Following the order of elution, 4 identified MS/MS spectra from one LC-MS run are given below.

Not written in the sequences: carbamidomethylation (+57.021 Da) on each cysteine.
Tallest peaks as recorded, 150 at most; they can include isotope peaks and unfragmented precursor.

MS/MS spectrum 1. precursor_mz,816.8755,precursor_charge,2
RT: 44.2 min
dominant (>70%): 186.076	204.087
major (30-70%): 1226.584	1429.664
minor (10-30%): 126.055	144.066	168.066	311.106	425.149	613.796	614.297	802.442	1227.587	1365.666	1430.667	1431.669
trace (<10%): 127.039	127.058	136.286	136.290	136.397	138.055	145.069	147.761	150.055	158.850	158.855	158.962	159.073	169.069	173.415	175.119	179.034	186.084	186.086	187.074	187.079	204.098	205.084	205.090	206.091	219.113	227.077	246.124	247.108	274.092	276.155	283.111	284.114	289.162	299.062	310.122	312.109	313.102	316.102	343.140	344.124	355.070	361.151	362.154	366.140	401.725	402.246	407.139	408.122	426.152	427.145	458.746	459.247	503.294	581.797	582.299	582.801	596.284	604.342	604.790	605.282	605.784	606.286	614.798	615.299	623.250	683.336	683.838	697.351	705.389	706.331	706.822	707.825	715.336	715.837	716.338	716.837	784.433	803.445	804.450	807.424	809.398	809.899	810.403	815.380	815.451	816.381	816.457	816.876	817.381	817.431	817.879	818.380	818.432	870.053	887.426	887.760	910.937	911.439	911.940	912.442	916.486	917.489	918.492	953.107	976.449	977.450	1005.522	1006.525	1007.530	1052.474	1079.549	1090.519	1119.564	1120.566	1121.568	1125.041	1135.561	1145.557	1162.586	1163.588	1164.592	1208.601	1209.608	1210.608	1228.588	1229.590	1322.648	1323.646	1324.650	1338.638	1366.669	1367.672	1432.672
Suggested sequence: M[Oxidation]YNPTTTLNR, carrying O-linked sugar of composition HexNAc2 (+406.159 Da) at an undetermined site
Probability correct: 0.90
Could also be: none
What each peak is:
oxonium HexNAc fragment: 138.055
oxonium HexNAc fragment: 144.066
oxonium HexNAc fragment M+1: 145.069
oxonium HexNAc-2H2O: 168.066
oxonium HexNAc-2H2O M+1: 169.069
oxonium HexNAc-H2O: 186.076
oxonium HexNAc: 204.087
oxonium HexNAc M+1: 205.090
oxonium HexNAc M+2: 206.091
b2-CH4SO: 247.108
a2: 283.111
a2 M+1: 284.114
y2: 289.162
b2: 311.106
b2 M+1: 312.109
b3-CH4SO: 361.151
b3-CH4SO M+1: 362.154
y3: 402.246
b3: 425.149
b3 M+1: 426.152
y4: 503.294
Y0++: 613.796
Y0++ M+1: 614.297
Y0++ M+2: 614.798
Y0++ M+3: 615.299
Y1++: 715.336
Y1++ M+1: 715.837
Y1++ M+2: 716.338
Y1++ M+3: 716.837
y7: 802.442
y7 M+1: 803.445
y7 M+2: 804.450
parent++: 816.876
parent++ M+1: 817.381
parent++ M+2: 817.879
parent++ M+3: 818.380
y8: 916.486
y8 M+1: 917.489
y8 M+2: 918.492
Y0: 1226.584
Y0 M+1: 1227.587
Y0 M+2: 1228.588
Y0 M+3: 1229.590
Y1: 1429.664
Y1 M+1: 1430.667
Y1 M+2: 1431.669
Y1 M+3: 1432.672

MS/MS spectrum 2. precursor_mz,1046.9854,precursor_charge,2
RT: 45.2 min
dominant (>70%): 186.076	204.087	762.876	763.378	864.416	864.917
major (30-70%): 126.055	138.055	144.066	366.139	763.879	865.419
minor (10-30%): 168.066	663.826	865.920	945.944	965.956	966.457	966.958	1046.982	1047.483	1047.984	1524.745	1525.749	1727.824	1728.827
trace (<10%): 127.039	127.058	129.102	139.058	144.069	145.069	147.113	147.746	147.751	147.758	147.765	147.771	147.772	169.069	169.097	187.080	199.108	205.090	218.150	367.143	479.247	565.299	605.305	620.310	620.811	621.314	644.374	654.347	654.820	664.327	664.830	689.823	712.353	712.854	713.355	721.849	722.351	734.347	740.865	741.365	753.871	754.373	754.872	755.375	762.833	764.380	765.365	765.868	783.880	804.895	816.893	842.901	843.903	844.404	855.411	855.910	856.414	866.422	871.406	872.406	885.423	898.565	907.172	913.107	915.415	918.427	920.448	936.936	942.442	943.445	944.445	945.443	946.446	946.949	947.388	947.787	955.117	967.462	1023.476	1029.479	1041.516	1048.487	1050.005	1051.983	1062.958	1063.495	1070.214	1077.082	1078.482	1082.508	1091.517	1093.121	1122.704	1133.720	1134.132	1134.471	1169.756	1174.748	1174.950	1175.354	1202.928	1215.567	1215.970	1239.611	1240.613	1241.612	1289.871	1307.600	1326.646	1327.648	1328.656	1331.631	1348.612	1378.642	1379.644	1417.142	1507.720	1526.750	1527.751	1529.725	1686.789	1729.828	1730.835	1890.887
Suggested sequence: TPSPTVAHESNWAK with O-linked sugar of composition HexNAc2Hex1 (+568.212 Da) (unlocalised)
Probability correct: 0.90
Could also be: none
What each peak is:
y1-H2O: 129.102
oxonium HexNAc fragment: 138.055
oxonium HexNAc fragment M+1: 139.058
oxonium HexNAc fragment: 144.066
oxonium HexNAc fragment M+1: 145.069
y1: 147.113
oxonium HexNAc-2H2O: 168.066
oxonium HexNAc-2H2O M+1: 169.069
oxonium HexNAc-H2O: 186.076
oxonium HexNAc-H2O M+1: 187.080
b2: 199.108
oxonium HexNAc: 204.087
oxonium HexNAc M+1: 205.090
y2: 218.150
oxonium HexHexNAc: 366.139
oxonium HexHexNAc M+1: 367.143
b6-H2O: 565.299
y5: 605.305
y11++: 620.310
y11++ M+1: 620.811
y11++ M+2: 621.314
b7: 654.347
y12-H2O++: 654.820
y12++: 663.826
y12++ M+1: 664.327
y12++ M+2: 664.830
b13++: 689.823
y13++: 712.353
y13++ M+1: 712.854
y13++ M+2: 713.355
y6: 734.347
Y0++: 762.876
Y0++ M+1: 763.378
Y0++ M+2: 763.879
Y0++ M+3: 764.380
Y1++: 864.416
Y1++ M+1: 864.917
Y1++ M+2: 865.419
Y1++ M+3: 865.920
y7: 871.406
y7 M+1: 872.406
b9: 920.448
y8: 942.442
y8 M+1: 943.445
y8 M+2: 944.445
y9: 1041.516
parent++: 1046.982
parent++ M+1: 1047.483
parent++ M+2: 1047.984
parent++ M+3: 1048.487
y11: 1239.611
y11 M+1: 1240.613
y11 M+2: 1241.612
b12: 1307.600
y12: 1326.646
y12 M+1: 1327.648
y12 M+2: 1328.656
b13: 1378.642
b13 M+1: 1379.644
Y0: 1524.745
Y0 M+1: 1525.749
Y0 M+2: 1526.750
Y0 M+3: 1527.751
Y1: 1727.824
Y1 M+1: 1728.827
Y1 M+2: 1729.828
Y1 M+3: 1730.835

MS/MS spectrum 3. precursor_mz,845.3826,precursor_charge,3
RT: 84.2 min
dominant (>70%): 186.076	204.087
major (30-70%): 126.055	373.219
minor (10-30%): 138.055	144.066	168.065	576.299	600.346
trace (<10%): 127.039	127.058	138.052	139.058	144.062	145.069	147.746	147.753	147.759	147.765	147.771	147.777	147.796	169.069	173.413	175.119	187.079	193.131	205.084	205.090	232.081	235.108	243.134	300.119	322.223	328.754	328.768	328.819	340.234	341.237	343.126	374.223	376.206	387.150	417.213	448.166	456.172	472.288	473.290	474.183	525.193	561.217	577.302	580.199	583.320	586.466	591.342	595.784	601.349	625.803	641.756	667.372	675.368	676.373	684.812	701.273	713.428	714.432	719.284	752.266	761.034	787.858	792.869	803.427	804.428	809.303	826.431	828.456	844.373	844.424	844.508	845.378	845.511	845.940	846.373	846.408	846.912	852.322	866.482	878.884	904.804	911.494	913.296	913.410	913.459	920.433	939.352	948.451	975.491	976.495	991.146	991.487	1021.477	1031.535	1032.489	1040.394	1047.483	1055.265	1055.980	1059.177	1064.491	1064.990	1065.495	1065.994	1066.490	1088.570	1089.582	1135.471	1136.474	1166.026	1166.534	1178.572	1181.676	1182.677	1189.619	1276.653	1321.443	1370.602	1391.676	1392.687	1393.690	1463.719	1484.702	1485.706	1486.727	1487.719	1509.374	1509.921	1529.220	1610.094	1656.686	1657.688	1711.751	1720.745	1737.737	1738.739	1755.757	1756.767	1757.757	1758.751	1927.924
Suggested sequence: DTTSSSSADSTIM[Oxidation]DIQVPTR + O-linked sugar of composition HexNAc2 (+406.159 Da) (site open)
Probability correct: 0.90
Could also be: none
What each peak is:
oxonium HexNAc fragment: 138.055
oxonium HexNAc fragment M+1: 139.058
oxonium HexNAc fragment: 144.066
oxonium HexNAc fragment M+1: 145.069
oxonium HexNAc-2H2O: 168.065
oxonium HexNAc-2H2O M+1: 169.069
y1: 175.119
oxonium HexNAc-H2O: 186.076
oxonium HexNAc-H2O M+1: 187.079
oxonium HexNAc: 204.087
oxonium HexNAc M+1: 205.090
b3-H2O: 300.119
y3: 373.219
y3 M+1: 374.223
b4-H2O: 387.150
y4: 472.288
y4 M+1: 473.290
b5-H2O: 474.183
y5-NH3: 583.320
y5: 600.346
y5 M+1: 601.349
y6: 713.428
y6 M+1: 714.432
b8-H2O: 719.284
y7: 828.456
parent+++: 845.378
b9: 852.322
y8-CH4SO: 911.494
b10: 939.352
y8: 975.491
y8 M+1: 976.495
Y0++: 1064.491
Y0++ M+1: 1064.990
Y0++ M+2: 1065.495
Y0++ M+3: 1065.994
y9: 1088.570
y9 M+1: 1089.582
b12-H2O: 1135.471
b12-H2O M+1: 1136.474
y10: 1189.619
y11: 1276.653
y12: 1391.676
y12 M+1: 1392.687
y12 M+2: 1393.690
b16: 1656.686
b16 M+1: 1657.688
b17-H2O: 1737.737
b17-NH3: 1738.739
b17: 1755.757
b17 M+1: 1756.767
b17 M+2: 1757.757
b17 M+3: 1758.751

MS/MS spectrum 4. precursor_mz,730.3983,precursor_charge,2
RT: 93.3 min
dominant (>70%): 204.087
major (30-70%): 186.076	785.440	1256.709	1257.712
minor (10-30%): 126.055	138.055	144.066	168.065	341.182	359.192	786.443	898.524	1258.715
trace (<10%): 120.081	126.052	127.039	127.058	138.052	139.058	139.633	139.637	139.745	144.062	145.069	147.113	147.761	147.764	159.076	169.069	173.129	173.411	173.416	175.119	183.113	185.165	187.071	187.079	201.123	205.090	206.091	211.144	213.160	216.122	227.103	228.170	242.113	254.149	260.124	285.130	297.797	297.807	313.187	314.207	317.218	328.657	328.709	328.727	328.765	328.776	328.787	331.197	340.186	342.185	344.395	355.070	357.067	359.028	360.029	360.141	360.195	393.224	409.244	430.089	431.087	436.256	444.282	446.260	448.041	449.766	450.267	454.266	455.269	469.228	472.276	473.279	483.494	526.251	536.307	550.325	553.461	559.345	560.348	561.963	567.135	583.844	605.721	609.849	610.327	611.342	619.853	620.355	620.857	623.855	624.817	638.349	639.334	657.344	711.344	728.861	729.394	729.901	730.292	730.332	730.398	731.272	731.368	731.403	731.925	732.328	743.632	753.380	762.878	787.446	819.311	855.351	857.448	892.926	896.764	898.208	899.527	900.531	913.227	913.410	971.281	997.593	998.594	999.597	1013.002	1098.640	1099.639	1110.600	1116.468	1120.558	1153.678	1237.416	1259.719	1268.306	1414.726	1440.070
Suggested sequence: SATVIPEIEGIK plus O-linked sugar of composition HexNAc1 (+203.079 Da), site not determined
Probability correct: 0.90
Could also be: none
What each peak is:
oxonium HexNAc fragment: 138.055
oxonium HexNAc fragment M+1: 139.058
oxonium HexNAc fragment: 144.066
oxonium HexNAc fragment M+1: 145.069
y1: 147.113
int(EG-CO): 159.076
oxonium HexNAc-2H2O: 168.065
oxonium HexNAc-2H2O M+1: 169.069
int(TV-CO): 173.129
int(TV-H2O): 183.113
int(VI-CO): 185.165
oxonium HexNAc-H2O: 186.076
int(EG): 187.071
oxonium HexNAc-H2O M+1: 187.079
int(TV): 201.123
oxonium HexNAc: 204.087
oxonium HexNAc M+1: 205.090
oxonium HexNAc M+2: 206.091
int(IP): 211.144
int(VI): 213.160
int(PE): 227.103
b3-H2O: 242.113
b3: 260.124
int(TVI): 314.207
y3: 317.218
a4: 331.197
int(IPE): 340.186
b4-H2O: 341.182
b4-H2O M+1: 342.185
b4: 359.192
b4 M+1: 360.195
y7++: 393.224
a5: 444.282
y4: 446.260
y8++: 449.766
y8++ M+1: 450.267
b5-H2O: 454.266
b5-H2O M+1: 455.269
int(PEIE): 469.228
b5: 472.276
b5 M+1: 473.279
int(PEIEG): 526.251
y5: 559.345
y5 M+1: 560.348
int(PEIEGI): 639.334
parent++: 730.398
y7: 785.440
y7 M+1: 786.443
y7 M+2: 787.446
y8: 898.524
y8 M+1: 899.527
y8 M+2: 900.531
y9: 997.593
y9 M+1: 998.594
y9 M+2: 999.597
y10: 1098.640
y10 M+1: 1099.639
Y0: 1256.709
Y0 M+1: 1257.712
Y0 M+2: 1258.715
Y0 M+3: 1259.719

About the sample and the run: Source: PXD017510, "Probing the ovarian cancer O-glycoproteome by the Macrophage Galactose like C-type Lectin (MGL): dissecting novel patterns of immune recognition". The material is from Homo sapiens. The study probes the ovarian cancer O-glycoproteome for Tn-carrying glycopeptides that bind the dendritic cell lectin MGL, using lectin weak affinity chromatography with MGL or VVA on glycoengineered ovarian cancer cells (COSMC knockout SimpleCells) and tumor tissues. These runs are VVA-enriched glycopeptides from total cell lysate or secretome of two ovarian cancer cell lines. Cell lysate or neuraminidase-treated conditioned medium digested with trypsin, C18 cleanup, neuraminidase, VVA lectin weak affinity chromatography enrichment of Tn glycopeptides, StageTip desalting; nanoLC Orbitrap Fusion with top-5 HCD and ETD fragmentation. The sample: strain: SKOV-3; material: total cell lysate; genotype: COSMC knockout (SimpleCell); medium: McCoy's 5a with 10% fetal calf serum; health: ovarian cancer; extract: VVA lectin weak affinity chromatography Tn-glycopeptide enrichment. The sample was digested using trypsin. Tandem mass spectra were obtained on Orbitrap Fusion by means of HCD fragmentation.